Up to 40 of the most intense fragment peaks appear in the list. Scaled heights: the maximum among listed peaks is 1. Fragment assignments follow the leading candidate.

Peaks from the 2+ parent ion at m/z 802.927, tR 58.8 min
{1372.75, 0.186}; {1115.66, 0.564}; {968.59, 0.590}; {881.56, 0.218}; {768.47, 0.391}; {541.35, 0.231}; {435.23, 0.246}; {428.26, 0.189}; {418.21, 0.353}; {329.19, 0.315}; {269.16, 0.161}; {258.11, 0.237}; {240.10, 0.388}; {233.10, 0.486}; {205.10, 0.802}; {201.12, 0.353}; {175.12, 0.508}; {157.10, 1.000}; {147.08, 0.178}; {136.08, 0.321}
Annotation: y1 +R 175.12, y3 +GP 329.19, y4 +V 428.26, y5 +I 541.35, y7 +NL 768.47, y8 +I 881.56, y9 +S 968.59, y10 +F 1115.66, y12 +EQ 1372.75, b2 +TM 233.10, a2 205.10, int VG 157.10, int SI 201.12, int EQ-H2O 240.10, int EQ 258.11
Suggested sequence: TMEQFSINLIVGPR, probability 99%
PTMs: none; Chemical formula: C71H117N19O21S; Matched intensity: 84%; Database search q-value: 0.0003; Protein: Inter-alpha-trypsin inhibitor heavy chain H1 (ITIH1, A0A9L0S1S1); Position in protein: 141-154; Measured neutral mass: 1603.839 Da; Order not fixed by the main ion series: T1-M2, E3-Q4, N8-L9, G12-P13

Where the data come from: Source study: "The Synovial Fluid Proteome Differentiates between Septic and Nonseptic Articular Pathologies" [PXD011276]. The sample material stems from Equus caballus. Sample conditions: material: synovial fluid; health: osteoarthritis; extract: ProteoMiner low-abundance protein enrichment, on-bead tryptic digest. Proteolysis: trypsin. Instrument: Q Exactive.